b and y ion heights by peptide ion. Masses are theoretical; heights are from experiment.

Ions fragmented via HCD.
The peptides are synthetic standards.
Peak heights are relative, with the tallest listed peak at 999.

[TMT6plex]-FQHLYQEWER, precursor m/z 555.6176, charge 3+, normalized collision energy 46
175.119=360 (y1)
304.162=40 (y2)
321.682=90 (b3²⁺)
377.239=559 (b1)
490.241=110 (y3)
505.297=999 (b2)
619.283=50 (y4)
642.356=200 (b3)
747.342=60 (y5)
755.440=20 (b4)
910.405=110 (y6)
1023.489=20 (y7)

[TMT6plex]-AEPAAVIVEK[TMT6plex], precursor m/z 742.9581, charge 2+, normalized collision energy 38
301.207=430 (b1)
376.276=629 (y1)
430.250=999 (b2)
505.318=300 (y2)
527.303=50 (b3)
598.340=170 (b4)
604.387=370 (y3)
669.377=400 (b5)
717.471=350 (y4)
768.445=370 (b6)
816.539=190 (y5)
881.529=330 (b7)
887.576=60 (y6)
958.613=50 (y7)
980.598=130 (b8)
1055.666=440 (y8)
1109.640=80 (b9)
1184.709=80 (y9)

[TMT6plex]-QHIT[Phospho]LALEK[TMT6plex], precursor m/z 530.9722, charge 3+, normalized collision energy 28
248.147=120 (b2²⁺)
304.690=220 (b3²⁺)
309.705=50 (y3²⁺)
358.229=50 (b1)
376.276=539 (y1)
395.197=380 (b4²⁺)
451.739=270 (b5²⁺)
487.257=929 (b6²⁺)
495.288=599 (b2)
505.318=999 (y2)
543.799=130 (b7²⁺)
608.372=180 (b3)
618.402=989 (y3)
689.440=649 (y4)
802.524=140 (y5)
973.507=40 (b6)

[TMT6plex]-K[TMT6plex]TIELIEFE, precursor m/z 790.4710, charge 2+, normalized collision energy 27
148.060=40 (y1)
295.129=130 (y2)
424.171=20 (y3)
465.805=140 (b4²⁺)
522.347=300 (b5²⁺)
537.255=10 (y4)
578.889=460 (b6²⁺)
587.428=20 (b1)
643.410=999 (b7²⁺)
716.944=340 (b8²⁺)
801.560=20 (b3)
930.602=30 (b4)
1043.687=40 (b5)
1156.771=50 (b6)
1285.813=50 (b7)

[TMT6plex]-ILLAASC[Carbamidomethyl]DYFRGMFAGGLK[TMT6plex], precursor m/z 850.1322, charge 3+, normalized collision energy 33
343.254=999 (b1)
376.276=719 (y1)
456.338=639 (b2)
489.360=150 (y2)
546.381=130 (y3)
569.422=490 (b3)
583.339=40 (y9²⁺)
603.403=300 (y4)
640.460=350 (b4)
656.873=50 (y10²⁺)
674.440=250 (y5)
711.497=260 (b5)
738.405=879 (y11²⁺)
770.413=90 (b11²⁺)
795.919=50 (y12²⁺)
798.529=110 (b6)
798.924=30 (b12²⁺)
821.508=190 (y6)
875.934=30 (y13²⁺)
919.450=140 (y14²⁺)
937.978=30 (b14²⁺)
952.549=80 (y7)
954.969=220 (y15²⁺)
958.559=30 (b7)
973.497=40 (b15²⁺)
990.487=410 (y16²⁺)
1002.008=40 (b16²⁺)
1009.570=270 (y8)
1030.518=70 (b17²⁺)
1047.029=350 (y17²⁺)
1073.586=440 (b8)
1087.060=60 (b18²⁺)
1103.571=549 (y18²⁺)
1236.650=90 (b9)
1383.718=50 (b10)
1475.803=40 (y11)
1750.861=20 (y13)

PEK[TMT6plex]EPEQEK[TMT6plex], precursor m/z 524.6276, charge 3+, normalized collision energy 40
227.103=929 (b2)
292.684=969 (b3²⁺)
357.205=490 (b4²⁺)
376.276=999 (y1)
405.732=130 (b5²⁺)
430.240=130 (y5²⁺)
470.253=80 (b6²⁺)
505.318=949 (y2)
584.361=460 (b3)
633.377=969 (y3)
673.390=220 (y7²⁺)
713.403=779 (b4)
737.911=180 (y8²⁺)
762.419=519 (y4)
859.472=779 (y5)
939.498=60 (b6)
988.515=60 (y6)
1067.557=20 (b7)
1196.600=20 (b8)

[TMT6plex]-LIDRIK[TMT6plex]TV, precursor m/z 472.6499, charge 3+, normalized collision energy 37
118.086=70 (y1)
219.134=230 (y2)
343.254=420 (b1)
364.237=340 (b4²⁺)
420.779=30 (b5²⁺)
423.292=999 (y5²⁺)
456.338=380 (b2)
480.806=60 (y6²⁺)
537.348=190 (y7²⁺)
571.365=629 (b3)
576.392=370 (y3)
689.476=170 (y4)
840.550=40 (b5)
960.604=10 (y6)

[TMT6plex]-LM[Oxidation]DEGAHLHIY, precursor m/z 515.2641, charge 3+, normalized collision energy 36
182.081=300 (y1)
295.165=130 (y2)
341.687=60 (y5²⁺)
343.254=370 (b1)
405.716=20 (y7²⁺)
432.224=160 (y3)
470.238=20 (y8²⁺)
490.290=190 (b2)
500.242=999 (b7²⁺)
545.308=50 (y4)
556.784=220 (b8²⁺)
605.317=539 (b3)
625.313=100 (b9²⁺)
682.367=60 (y5)
734.359=100 (b4)
753.404=30 (y6)
791.381=210 (b5)
810.426=50 (y7)
862.418=739 (b6)
999.477=310 (b7)
1112.561=220 (b8)

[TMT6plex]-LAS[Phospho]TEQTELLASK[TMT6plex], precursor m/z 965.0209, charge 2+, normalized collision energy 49
343.254=999 (b1)
376.276=330 (y1)
414.291=470 (b2)
463.308=250 (y2)
534.345=190 (y3)
647.429=70 (y4)

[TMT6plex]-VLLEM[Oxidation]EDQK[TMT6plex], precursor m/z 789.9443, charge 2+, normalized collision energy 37
329.239=999 (b1)
376.276=360 (y1)
442.323=819 (b2)
504.334=899 (y2)
555.407=500 (b3)
619.361=220 (y3)
684.449=500 (b4)
748.404=160 (y4)
895.439=30 (y5)
1024.482=30 (y6)
1075.554=60 (b7)
1137.566=40 (y7)
1250.650=50 (y8)

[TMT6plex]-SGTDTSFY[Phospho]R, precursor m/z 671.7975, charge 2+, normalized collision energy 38
175.119=849 (y1)
317.202=290 (b1)
374.224=110 (b2)
418.149=80 (y2)
475.271=110 (b3)
565.217=60 (y3)
590.298=999 (b4)
652.249=130 (y4)
691.346=170 (b5)
753.297=709 (y5)
778.378=300 (b6)
868.324=40 (y6)
925.446=170 (b7)
969.371=30 (y7)
1026.393=90 (y8)
1168.476=150 (b8)